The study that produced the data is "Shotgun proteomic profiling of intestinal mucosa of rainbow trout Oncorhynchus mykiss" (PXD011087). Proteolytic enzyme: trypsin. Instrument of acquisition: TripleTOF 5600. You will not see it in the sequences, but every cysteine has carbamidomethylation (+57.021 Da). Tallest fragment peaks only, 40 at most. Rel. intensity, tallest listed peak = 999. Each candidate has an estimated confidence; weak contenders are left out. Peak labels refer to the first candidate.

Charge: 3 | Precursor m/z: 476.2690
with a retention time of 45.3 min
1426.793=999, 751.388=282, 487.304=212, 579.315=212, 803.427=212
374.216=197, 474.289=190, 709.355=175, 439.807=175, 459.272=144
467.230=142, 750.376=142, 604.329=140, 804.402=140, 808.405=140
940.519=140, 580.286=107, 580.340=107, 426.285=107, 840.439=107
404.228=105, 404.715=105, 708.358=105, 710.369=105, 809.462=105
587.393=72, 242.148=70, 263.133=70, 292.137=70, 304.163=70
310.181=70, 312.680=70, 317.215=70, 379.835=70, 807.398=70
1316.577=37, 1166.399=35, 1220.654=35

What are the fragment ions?
mz,ion
374.216,y(3) +AQR
487.304,y(4) +I
312.680,y(5)++ +H
840.439,y(7) +TD
579.315,y(10)++ +GFL
474.289,b(4)
803.427,b(7) +LTD
940.519,b(8) +H
304.163,y(5)-NH3++
310.181,b(3)-NH3
467.230,internal LTDH

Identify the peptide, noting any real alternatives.
RLGFLTDHIAQR [confident]